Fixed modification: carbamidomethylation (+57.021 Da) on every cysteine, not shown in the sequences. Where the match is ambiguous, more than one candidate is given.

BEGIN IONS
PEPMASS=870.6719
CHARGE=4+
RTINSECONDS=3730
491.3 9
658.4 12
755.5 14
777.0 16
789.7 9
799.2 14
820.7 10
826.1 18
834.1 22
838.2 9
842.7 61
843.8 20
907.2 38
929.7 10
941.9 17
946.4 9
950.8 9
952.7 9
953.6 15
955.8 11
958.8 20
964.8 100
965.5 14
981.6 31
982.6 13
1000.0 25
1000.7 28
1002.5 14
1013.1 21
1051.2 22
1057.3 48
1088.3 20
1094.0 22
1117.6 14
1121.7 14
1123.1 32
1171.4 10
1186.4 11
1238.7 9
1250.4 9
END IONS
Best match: ISENYSDKSDVENADESSSSILKPLIS(fo)PAAER 75%
Neutral mass: 3478.658 Da
What each peak is: y9^2 (491.3); y6 (658.4); y14^2 (755.5); b14^2 (777.0); y15^2 (799.2); y16^2 (842.7); y17^2 (907.2); y26^3 (929.7); y27^3 (958.8); y18^2 (964.8); y9 (981.6); y9 iso1 (982.6); y19^2 (1000.0); y28^3 (1013.1); y29^3 (1051.2); y20^2 (1057.3); y30^3 (1094.0); y21^2 (1121.7); y31^3 (1123.1); y22^2 (1171.4); b22^2 (1186.4); b11 (1238.7); b23^2 (1250.4)

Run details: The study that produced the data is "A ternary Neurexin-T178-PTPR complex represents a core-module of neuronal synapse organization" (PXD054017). Organisms in this study: Mus musculus and Rattus norvegicus. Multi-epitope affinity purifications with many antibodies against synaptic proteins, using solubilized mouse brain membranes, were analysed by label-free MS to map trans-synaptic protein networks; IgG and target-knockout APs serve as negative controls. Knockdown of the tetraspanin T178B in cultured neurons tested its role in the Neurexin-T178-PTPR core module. The sample: material: brain membrane fraction; treatment: affinity purification with anti-TAFA2; method: Orbitrap Elite, CID top10. Protease used: trypsin. Fragmentation technique: CID. Fragment masses are of low resolution, good to about 0.5 m/z.